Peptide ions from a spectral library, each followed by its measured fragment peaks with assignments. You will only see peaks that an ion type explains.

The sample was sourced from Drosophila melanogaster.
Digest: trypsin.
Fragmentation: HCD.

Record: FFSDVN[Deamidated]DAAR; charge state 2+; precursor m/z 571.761
120.0815 100 imm. F
175.1197 22 y1
267.1503 32 a2
295.1453 9 b2
317.1941 9 y3
432.2219 6 y4
547.2488 7 y5
646.3196 14 y6
761.3434 5 y7
848.3773 39 y8
Confidence in the match: 99%

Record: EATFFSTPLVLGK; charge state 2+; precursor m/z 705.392
102.0557 7 a1
120.0815 100 imm. F
129.1030 17 y1-H2O
130.0868 4 y1-NH3
147.1135 8 y1
173.0930 24 a2
183.0773 22 b2-H2O
183.1503 4 internal-PL-CO
186.1244 5 y2-H2O
201.0878 27 b2
204.1352 27 y2
211.1453 10 internal-PL
221.1296 39 internal-TF-CO
231.1136 4 internal-TF-H2O
249.1245 18 internal-TF
267.1501 11 internal-FF-CO
284.1255 39 b3-H2O
295.1449 5 internal-FF
302.1357 20 b3
310.2134 21 internal-PLV
317.2198 43 y3
399.2252 6 internal-STPL
416.2884 18 y4
423.2981 8 internal-PLVL
431.1950 20 b4-H2O
578.2629 5 b5-H2O
626.4266 62 y6
727.4752 21 y7
814.5071 72 y8
961.5762 72 y9
1108.6438 20 y10
1209.6882 6 y11
Confidence in the match: 99%

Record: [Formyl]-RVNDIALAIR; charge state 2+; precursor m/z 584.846
112.0878 11 imm. R-NH3
157.1094 10 a1
158.0933 15 y1-NH3
175.1198 100 y1
185.1044 14 b1
271.1780 13 y2-NH3
288.2040 22 y2
342.2146 11 y3-NH3
398.2157 10 b3
513.2451 44 b4
543.3630 19 y5
576.3393 13 precursor-NH3++
656.4472 63 y6
697.3661 20 b6
771.4761 12 y7
810.4492 17 b7
881.4881 32 b8
885.5219 17 y8
966.5794 12 y9-H2O
994.5731 14 b9
Confidence in the match: 85%